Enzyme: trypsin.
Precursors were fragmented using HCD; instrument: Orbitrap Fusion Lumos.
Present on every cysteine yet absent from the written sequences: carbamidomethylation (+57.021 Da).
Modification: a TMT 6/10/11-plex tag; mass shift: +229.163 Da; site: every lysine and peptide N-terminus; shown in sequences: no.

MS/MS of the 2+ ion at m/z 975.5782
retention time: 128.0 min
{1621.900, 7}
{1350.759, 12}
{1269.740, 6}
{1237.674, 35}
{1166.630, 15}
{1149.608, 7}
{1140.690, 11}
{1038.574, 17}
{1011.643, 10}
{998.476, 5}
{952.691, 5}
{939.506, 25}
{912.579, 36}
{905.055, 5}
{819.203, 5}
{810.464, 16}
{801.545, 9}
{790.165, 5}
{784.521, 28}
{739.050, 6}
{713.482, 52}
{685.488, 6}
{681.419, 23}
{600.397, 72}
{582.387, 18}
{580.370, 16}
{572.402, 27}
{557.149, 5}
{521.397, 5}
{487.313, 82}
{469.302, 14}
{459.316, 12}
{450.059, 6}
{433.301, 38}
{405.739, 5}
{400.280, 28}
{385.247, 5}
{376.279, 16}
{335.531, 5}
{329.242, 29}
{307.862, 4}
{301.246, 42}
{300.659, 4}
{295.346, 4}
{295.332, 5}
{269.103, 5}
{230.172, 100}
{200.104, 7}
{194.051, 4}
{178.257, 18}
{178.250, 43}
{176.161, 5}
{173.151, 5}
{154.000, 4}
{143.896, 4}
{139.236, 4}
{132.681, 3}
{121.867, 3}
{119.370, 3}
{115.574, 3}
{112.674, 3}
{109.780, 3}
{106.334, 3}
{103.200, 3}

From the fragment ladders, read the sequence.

Precursor record: m/z 975.5782 | charge 2+ | neutral mass 1949.142 Da.

y ladder from the C-terminus, baseline water + proton = 19.018:
y1 376.279: +357.261 = K(+229.16)
y2 433.301: +57.022 = G
y3 580.370: +147.069 = F
y4 681.419: +101.049 = T
y5 810.464: +129.045 = E
y6 939.506: +129.042 = E
y7 1038.574: +99.068 = V
y8 1166.630: +128.056 = Q
y9 1237.674: +71.044 = A
y10 1350.759: +113.085 = L/I
y? 1621.900: +271.141 = possibly D + R
Delta (MH+ - last y): 328.25 = V with the terminal +229.16

b ions: N-terminus first, starting mass one proton (1.007):
b1 329.242: +328.235 = V with the terminal +229.16
b2 400.280: +71.038 = A
b3 487.313: +87.033 = S
b4 600.397: +113.084 = L/I
b5 713.482: +113.085 = L/I
b6 784.521: +71.039 = A
b7 912.579: +128.058 = Q
b8 1011.643: +99.064 = V
b9 1140.690: +129.047 = E
b10 1269.740: +129.050 = E

The peptide assignment is VASIIAQVEETFGK, for which the calculated mass is 1949.124 Da. These steps cannot tell L from I.

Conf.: 0.99
Labelled peaks:
| m/z | ion |
|---|---|
| 200.104 | int. AQ |
| 230.172 | cleaved tag |
| 301.246 | a1 |
| 329.242 | b1 |
| 376.279 | y1 |
| 385.247 | int. ASII |
| 400.280 | b2 |
| 433.301 | y2 |
| 459.316 | a3 |
| 469.302 | b3-H2O |
| 487.313 | b3 |
| 572.402 | a4 |
| 580.370 | y3 |
| 582.387 | b4-H2O |
| 600.397 | b4 |
| 681.419 | y4 |
| 685.488 | a5 |
| 713.482 | b5 |
| 784.521 | b6 |
| 810.464 | y5 |
| 912.579 | b7 |
| 939.506 | y6 |
| 1011.643 | b8 |
| 1038.574 | y7 |
| 1140.690 | b9 |
| 1149.608 | y8-NH3 |
| 1166.630 | y8 |
| 1237.674 | y9 |
| 1269.740 | b10 |
| 1350.759 | y10 |
| 1621.900 | y13 |